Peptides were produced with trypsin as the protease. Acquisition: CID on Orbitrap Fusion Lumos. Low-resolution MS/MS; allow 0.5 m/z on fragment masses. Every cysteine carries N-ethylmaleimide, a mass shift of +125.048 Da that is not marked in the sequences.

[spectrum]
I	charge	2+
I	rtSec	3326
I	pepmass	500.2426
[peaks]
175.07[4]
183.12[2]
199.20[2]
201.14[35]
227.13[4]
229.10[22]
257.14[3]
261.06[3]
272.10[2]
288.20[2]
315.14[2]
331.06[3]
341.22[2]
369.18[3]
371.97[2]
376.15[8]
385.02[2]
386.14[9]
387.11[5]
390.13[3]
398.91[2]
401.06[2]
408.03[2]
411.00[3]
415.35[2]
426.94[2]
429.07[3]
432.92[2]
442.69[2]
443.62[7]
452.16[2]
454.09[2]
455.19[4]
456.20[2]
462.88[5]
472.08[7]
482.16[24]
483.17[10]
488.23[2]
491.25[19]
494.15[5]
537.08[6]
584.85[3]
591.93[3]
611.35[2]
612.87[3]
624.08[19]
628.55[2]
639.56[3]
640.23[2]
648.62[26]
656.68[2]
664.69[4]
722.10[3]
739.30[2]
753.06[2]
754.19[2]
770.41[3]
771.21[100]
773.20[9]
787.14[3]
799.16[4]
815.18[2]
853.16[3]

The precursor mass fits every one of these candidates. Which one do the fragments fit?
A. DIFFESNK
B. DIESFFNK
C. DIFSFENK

C - DIFSFENK. Match counts for b and y ions: 9 for A, 9 for B and 12 for C.

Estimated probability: 0.99
Annotated peaks: a2 = 201.14; b2 = 229.10; y2 = 261.06; b3 = 376.15; y6(2+) = 386.14; y3 = 390.13; precursor-H2O(2+) = 491.25; y4 = 537.08; y5 = 624.08; y6 = 771.21; b7 = 853.16